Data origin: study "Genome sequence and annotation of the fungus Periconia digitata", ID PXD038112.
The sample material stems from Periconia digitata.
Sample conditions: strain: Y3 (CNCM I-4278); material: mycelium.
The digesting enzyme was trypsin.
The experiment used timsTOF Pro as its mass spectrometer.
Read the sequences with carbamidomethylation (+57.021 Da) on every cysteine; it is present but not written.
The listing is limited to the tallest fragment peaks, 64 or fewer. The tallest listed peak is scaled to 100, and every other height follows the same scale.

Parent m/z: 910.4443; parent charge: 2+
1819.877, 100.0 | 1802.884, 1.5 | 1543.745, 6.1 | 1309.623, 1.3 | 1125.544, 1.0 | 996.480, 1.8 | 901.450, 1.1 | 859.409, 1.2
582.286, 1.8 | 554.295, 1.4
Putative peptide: YLYAALEHTEFATYK
How sure: fairly confident, 90%
Precursor mass error: -4.8 ppm | Cleavages seen: 5 of 14 | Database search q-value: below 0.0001 | Protein's organism: Periconia digitata | Observed mass: 1818.874 Da | Order not shown by the fragments: Y1-L2, Y3-A4, L6-E7, T9-K15
Assignments: 859.41 -> y7; 996.48 -> y8; 1309.62 -> y11; 1543.75 -> y13; 582.29 -> b5; 554.30 -> a5; 901.45 -> precursor-H2O 2+; 1819.88 -> precursor